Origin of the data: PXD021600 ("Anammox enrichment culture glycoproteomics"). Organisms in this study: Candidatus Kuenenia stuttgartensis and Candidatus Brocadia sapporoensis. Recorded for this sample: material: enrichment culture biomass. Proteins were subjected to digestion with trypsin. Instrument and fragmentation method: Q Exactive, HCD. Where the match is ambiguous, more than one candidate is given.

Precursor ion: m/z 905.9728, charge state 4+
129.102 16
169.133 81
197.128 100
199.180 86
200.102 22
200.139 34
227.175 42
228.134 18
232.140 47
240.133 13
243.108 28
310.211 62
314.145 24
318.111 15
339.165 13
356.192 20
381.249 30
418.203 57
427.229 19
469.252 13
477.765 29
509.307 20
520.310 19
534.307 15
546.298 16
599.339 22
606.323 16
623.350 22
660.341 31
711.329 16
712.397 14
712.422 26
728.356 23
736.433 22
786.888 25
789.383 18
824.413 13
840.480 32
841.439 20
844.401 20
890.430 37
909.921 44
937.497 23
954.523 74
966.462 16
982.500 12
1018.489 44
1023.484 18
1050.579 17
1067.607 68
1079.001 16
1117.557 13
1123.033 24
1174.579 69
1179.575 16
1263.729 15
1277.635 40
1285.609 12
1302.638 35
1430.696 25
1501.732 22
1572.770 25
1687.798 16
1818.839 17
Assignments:
y2: 232.14
y4: 418.20
y5: 546.30
y6: 660.34
y7: 789.38
y8: 890.43
y9: 1018.49
y10: 1117.56
y11: 1174.58
y12: 1302.64
y13: 1430.70
y14: 1501.73
y15: 1572.77
y15^2+: 786.89
y16: 1687.80
y16^2+: 844.40
y17: 1818.84
y17^2+: 909.92
y18^2+: 966.46
y19^2+: 1023.48
y21^2+: 1123.03
y22^2+: 1179.58
y24^2+: 1277.64
b2: 227.18
b5: 599.34
b6: 712.42
b7: 840.48
b8: 954.52
b8^2+: 477.77
b9: 1067.61
b9^2+: 534.31
b11: 1263.73
y12-NH3: 1285.61
y20-NH3^2+: 1079.00
b8-NH3: 937.50
b8-NH3^2+: 469.25
b9-NH3: 1050.58
a2: 199.18
internal-PV-CO: 169.13
internal-PV: 197.13
internal-AQ: 200.10
internal-NI-CO: 200.14
internal-NI: 228.13
internal-QN: 243.11
internal-IPV: 310.21
internal-AQN: 314.15
internal-MDA: 318.11
internal-IQN: 356.19
internal-PVLA: 381.25
internal-LAQN: 427.23
internal-PVLAQ: 509.31
internal-PVLAQN: 623.35
Suggested sequence: LIEKDIQNIPVLAQNIMDAAQQGVQTENKGEGR, 99%
Calculated monoisotopic mass: 3619.8628 Da; Error: -0.2 ppm; Intensity explained: 89%; Cleavages seen: 25 of 32; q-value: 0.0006; Order taken from the database: E3-D5, P10-V11, A13-Q14, G30-E31, G32-R33